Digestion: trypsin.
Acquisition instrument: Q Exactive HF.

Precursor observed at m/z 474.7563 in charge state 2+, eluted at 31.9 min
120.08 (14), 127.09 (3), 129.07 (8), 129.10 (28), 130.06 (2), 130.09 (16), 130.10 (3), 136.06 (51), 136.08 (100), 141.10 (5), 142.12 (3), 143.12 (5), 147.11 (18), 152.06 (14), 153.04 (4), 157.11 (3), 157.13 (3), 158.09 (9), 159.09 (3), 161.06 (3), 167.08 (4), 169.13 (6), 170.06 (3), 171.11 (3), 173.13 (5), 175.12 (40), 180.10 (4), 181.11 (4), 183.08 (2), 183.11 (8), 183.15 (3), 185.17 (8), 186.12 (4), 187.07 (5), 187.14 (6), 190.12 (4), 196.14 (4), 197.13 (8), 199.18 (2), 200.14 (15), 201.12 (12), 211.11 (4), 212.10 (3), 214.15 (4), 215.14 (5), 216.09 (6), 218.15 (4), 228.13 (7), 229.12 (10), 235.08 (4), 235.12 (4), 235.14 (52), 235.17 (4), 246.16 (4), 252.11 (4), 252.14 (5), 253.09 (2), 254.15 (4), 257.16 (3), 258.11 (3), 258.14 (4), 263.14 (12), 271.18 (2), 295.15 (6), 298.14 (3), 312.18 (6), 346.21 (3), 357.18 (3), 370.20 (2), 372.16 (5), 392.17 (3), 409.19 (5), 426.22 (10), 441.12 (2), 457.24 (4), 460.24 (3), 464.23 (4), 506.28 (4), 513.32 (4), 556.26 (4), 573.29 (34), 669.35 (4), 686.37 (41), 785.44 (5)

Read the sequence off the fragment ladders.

With m/z 474.7563 and charge 2+, the precursor has a neutral mass of 947.498 Da.

The y ions, taken from the C-terminus, build up from water plus a proton (19.018):
y1 175.12: +156.10 = R
y2 312.18: +137.06 = H
y3 426.22: +114.04 = N
y4 573.29: +147.07 = F
y5 686.37: +113.08 = L/I
y6 785.44: +99.07 = V
The last y ion falls 163.07 short of MH+, which corresponds to Y

matched_peptide = YVIFNHR; calculated_mass = 947.498 Da. These steps cannot tell L from I.

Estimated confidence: 0.99
Fragment assignments: 136.08 imm Y; 235.14 a2; 686.37 y5; 175.12 y1; 573.29 y4; 120.08 imm F; 263.14 b2; 426.22 y3; 158.09 y1-NH3; 312.18 y2; 295.15 y2-NH3; 409.19 y3-NH3; 785.44 y6; 252.11 internal NH; 669.35 y5-NH3; 556.26 y4-NH3; 157.11 y1-H2O